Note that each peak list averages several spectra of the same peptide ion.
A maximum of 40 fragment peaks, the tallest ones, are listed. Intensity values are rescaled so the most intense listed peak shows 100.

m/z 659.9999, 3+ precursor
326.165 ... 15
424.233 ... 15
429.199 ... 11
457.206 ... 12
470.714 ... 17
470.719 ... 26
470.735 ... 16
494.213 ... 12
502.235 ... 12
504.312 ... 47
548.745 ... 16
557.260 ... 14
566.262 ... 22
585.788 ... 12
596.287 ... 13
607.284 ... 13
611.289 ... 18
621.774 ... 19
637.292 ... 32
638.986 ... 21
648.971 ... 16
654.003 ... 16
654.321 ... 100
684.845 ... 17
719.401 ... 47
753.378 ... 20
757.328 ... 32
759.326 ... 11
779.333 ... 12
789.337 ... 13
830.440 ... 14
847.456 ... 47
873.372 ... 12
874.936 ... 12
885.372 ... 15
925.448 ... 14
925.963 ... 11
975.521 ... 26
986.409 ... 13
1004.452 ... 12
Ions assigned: 326.17 [b3-NH3], 424.23 [y7^2], 457.21 [b4-NH3], 502.24 [b8^2], 504.31 [y4], 557.26 [b9-H2O^2], 566.26 [b9^2], 611.29 [b5], 621.77 [b10-NH3^2], 654.32 [p-NH3^3], 719.40 [y6], 757.33 [b6-NH3], 830.44 [y7-NH3], 847.46 [y7], 874.94 [y14^2], 885.37 [b7-NH3], 925.45 [y15^2], 925.96 [y15^2 isotope], 975.52 [y8]
Putative IDs: {"QTIMHYQTQQSQPFLK": "probable"}
Bond coverage: 7 of 15
Residues the ladder does not order: I3-H5, Y6-T8, S11-Q12, P13-K16

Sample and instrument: This one is from Zea mays. The peptide ions were fragmented by CID.